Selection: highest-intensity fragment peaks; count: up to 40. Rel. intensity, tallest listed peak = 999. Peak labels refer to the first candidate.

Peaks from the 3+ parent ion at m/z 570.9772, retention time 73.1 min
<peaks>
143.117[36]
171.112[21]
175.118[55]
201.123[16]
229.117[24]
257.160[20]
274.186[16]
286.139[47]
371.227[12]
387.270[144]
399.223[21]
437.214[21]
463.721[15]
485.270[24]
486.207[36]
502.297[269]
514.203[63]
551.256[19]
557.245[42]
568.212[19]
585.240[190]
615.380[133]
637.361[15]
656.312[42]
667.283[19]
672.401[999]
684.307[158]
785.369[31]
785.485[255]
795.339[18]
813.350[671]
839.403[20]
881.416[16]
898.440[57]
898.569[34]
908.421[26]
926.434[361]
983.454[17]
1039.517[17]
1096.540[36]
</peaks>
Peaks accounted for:
143.117	internal AV-CO
171.112	internal AV
175.118	y1
201.123	internal VE-CO
229.117	internal VE
257.160	y2-NH3
274.186	y2
286.139	internal GID
387.270	y3
399.223	internal IGID
437.214	internal HAVE
463.721	b8^2
485.270	y4-NH3
486.207	a4
502.297	y4
514.203	b4
557.245	a5
568.212	b5-NH3
585.240	b5
615.380	y5
656.312	a6
667.283	b6-NH3
672.401	y6
684.307	b6
785.485	y7
795.339	b7-H2O
813.350	b7
898.440	a8
898.569	y8
908.421	b8-H2O
926.434	b8
1039.517	b9
1096.540	b10
Assignment: DFNHAVEIIGIDIVR, probability 99%
Modifications: none | Formula: C77H123N21O23 | Theoretical neutral mass: 1709.9101 Da | Precursor mass error: -0.2 ppm | Matched intensity: 97% | Cleavages seen: 11 of 14 | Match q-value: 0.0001 | Source protein: Pantothenate synthetase (panC, P65658) | Location: 164-178 | Organism: Staphylococcus aureus | Observed mass: 1709.910 Da | Stretches of unproven order: D1-H4

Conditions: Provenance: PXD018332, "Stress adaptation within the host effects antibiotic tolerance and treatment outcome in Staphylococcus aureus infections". The sample derives from Staphylococcus aureus. The sample was digested using trypsin. Instrument: Q Exactive.